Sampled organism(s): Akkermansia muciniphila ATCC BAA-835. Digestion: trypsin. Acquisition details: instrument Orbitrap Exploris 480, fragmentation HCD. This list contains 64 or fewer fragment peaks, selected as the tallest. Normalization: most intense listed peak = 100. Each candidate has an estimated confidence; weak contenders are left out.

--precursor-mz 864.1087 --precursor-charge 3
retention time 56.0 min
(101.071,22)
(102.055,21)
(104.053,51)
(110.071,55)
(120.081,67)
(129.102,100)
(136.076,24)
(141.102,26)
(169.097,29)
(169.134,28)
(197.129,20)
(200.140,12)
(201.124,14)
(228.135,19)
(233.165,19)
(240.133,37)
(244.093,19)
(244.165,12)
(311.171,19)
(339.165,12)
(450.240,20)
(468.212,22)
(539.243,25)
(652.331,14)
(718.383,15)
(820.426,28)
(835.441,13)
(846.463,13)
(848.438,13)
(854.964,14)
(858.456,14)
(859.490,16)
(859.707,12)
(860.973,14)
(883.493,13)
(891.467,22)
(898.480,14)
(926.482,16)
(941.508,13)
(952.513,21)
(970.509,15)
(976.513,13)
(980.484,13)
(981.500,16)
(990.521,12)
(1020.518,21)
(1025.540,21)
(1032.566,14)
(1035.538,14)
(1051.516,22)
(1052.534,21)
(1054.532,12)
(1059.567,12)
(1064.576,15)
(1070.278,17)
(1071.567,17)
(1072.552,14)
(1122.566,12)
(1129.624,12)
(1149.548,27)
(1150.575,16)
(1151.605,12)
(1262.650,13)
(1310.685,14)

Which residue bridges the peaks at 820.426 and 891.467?
gap=71.041; residue=alanine (A); residue mass=71.037

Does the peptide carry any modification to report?
Yes, namely cyclisation to pyroglutamate on the N-terminus.

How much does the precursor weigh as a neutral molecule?
The neutral mass is 2589.304 Da, from (m/z − 1.00728) × 3.

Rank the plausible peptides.
[Gln->pyro-Glu]-QINEALAKYGIGSIEEAEQLCLSK (almost certain, 99%)

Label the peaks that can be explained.
- y1-18, 129.102
- y7, 820.426
- y10, 1149.548
- b5, 539.243
- imm(Y), 136.076
- imm(Q), 101.071
- y8, 891.467
- b4, 468.212
- imm(E), 102.055
- y9, 1020.518
- y4, 450.240
- a2, 197.129
- a3, 311.171
- int. GIG, 228.135
- b10, 1071.567
- b6, 652.331
- b13-18, 1310.685
- y11, 1262.650
- b21^2, 1122.566
- b3, 339.165
- b10-17, 1054.532

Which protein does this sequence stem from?
GGGtGRT protein (Amuc_1903, B2UNK1), residues 13 to 36.